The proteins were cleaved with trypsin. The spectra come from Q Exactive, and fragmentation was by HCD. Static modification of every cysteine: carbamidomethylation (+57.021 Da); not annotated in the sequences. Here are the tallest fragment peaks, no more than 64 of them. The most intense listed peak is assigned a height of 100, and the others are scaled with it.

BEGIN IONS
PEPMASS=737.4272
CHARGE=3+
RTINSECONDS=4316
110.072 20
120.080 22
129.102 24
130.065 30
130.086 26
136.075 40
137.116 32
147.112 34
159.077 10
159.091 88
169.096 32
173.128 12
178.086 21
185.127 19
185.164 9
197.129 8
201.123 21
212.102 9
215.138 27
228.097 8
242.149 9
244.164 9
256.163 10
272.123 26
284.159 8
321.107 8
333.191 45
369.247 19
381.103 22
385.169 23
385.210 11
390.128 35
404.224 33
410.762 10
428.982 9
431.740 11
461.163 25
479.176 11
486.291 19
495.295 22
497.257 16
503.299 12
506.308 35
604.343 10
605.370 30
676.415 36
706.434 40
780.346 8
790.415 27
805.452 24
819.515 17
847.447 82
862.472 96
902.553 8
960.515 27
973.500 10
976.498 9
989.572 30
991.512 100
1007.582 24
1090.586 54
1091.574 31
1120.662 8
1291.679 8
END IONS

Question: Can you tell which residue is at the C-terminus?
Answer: Arginine (R)

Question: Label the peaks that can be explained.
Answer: 110.072 -> Imm-H | 185.127 -> y1 | 256.163 -> y2 | 369.247 -> y3 | 431.740 -> y8++ | 495.295 -> b10-H2O++ | 506.308 -> y4 | 605.370 -> y5 | 676.415 -> y6 | 706.434 -> b7 | 805.452 -> y7 | 819.515 -> b8 | 862.472 -> y8 | 902.553 -> b9-H2O | 973.500 -> y9-H2O | 989.572 -> b10-H2O | 991.512 -> y9 | 1007.582 -> b10 | 1090.586 -> y10 | 1120.662 -> b11

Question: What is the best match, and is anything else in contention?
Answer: K[+8.0142]AANVTLLTSLVEGEAVHLAR[+10.0083] (0.99)

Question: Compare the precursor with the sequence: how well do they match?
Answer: With a calculated m/z of 737.4256, the error comes to +2.2 ppm.

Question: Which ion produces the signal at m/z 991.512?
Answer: Assignment for m/z 991.512: y9, i.e. the last 9 residues (EGEAVHLAR), charge 1+.

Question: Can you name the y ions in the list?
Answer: y1, y2, y3, y4, y5, y6, y7, y8, y9 and y10.